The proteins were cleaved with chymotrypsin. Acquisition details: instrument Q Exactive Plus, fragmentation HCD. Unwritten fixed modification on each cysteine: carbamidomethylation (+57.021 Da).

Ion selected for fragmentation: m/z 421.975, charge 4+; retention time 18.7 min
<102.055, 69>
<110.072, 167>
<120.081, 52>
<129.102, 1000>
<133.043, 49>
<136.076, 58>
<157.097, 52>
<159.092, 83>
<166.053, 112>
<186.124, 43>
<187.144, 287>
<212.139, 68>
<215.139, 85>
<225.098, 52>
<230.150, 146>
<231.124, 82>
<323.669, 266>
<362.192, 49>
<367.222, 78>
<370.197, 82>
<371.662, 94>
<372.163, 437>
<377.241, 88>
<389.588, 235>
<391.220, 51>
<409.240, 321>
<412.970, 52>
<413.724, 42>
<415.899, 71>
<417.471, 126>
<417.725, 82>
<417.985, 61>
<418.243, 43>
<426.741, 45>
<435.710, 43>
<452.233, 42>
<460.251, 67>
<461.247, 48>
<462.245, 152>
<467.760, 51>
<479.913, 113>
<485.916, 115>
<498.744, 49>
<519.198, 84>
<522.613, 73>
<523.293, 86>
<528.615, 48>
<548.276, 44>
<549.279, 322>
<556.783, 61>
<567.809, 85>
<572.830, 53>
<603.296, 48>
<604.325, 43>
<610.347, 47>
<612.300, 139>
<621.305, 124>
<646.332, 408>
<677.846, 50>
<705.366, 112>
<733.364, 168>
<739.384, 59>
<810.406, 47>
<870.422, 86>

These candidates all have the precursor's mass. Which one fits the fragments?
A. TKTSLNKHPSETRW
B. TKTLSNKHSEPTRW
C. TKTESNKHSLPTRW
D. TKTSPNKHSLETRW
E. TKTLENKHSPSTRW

E
The b and y ions that match come to 6 for A, 7 for B, 6 for C, 6 for D and 13 for E.

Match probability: 99%
Ions assigned:
Imm-E 102.055
Imm-H 110.072
b3-18(2+) 157.097
Imm-W 159.092
b2-18 212.139
b2 230.150
y5(2+) 323.669
precursor-18(4+) 417.471
precursor-18(4+) isotope 417.725
y11(3+) 452.233
y3 462.245
b8-18(2+) 467.760
y12(3+) 485.916
y13(3+) 528.615
y9-17(2+) 548.276
y4 549.279
y9(2+) 556.783
y10-18(2+) 612.300
y10(2+) 621.305
y5 646.332
y11(2+) 677.846
y6 733.364
y7 870.422